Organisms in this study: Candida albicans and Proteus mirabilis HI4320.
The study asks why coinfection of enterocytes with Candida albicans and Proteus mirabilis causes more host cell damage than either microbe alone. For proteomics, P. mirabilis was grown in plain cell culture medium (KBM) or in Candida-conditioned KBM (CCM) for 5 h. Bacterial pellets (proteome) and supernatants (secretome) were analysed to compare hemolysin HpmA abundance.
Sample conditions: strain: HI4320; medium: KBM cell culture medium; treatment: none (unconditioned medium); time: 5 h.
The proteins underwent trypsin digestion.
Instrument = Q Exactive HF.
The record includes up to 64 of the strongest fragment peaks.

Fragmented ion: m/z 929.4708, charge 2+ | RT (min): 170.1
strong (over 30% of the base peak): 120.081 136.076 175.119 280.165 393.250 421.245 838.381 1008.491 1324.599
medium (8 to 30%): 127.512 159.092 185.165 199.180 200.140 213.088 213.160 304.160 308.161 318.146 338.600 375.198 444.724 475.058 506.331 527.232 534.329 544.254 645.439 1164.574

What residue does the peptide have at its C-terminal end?
Arginine, symbol R.

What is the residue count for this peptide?
The peptide is 17 residues long.

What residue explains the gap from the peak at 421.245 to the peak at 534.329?
Measured gap 113.084 versus residue mass 113.084: a match to leucine or isoleucine (L/I).

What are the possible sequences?
[Gln->pyro-Glu]-QPVLIC[Carbamidomethyl]GVGLGGYWAER
P(correct): 0.99

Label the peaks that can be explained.
m/z 136.076: immonium Y
m/z 159.092: immonium W
m/z 175.119: y1
m/z 185.165: int(VL-CO)
m/z 213.160: int(VL)
m/z 280.165: a3
m/z 304.160: y2
m/z 308.161: b3
m/z 375.198: y3
m/z 393.250: a4
m/z 421.245: b4
m/z 506.331: a5
m/z 534.329: b5
m/z 544.254: y4-NH3
m/z 838.381: y7
m/z 1008.491: y9
m/z 1164.574: y11
m/z 1324.599: y12

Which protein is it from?
UPF0227 protein PMI0874 (PMI0874, B4EVE8, Proteus mirabilis), residues 59 to 75.

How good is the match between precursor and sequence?
The calculated m/z is 929.4694, so the error is +1.5 ppm.

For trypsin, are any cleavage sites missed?
Missed sites: 0.

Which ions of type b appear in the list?
b3, b4 and b5.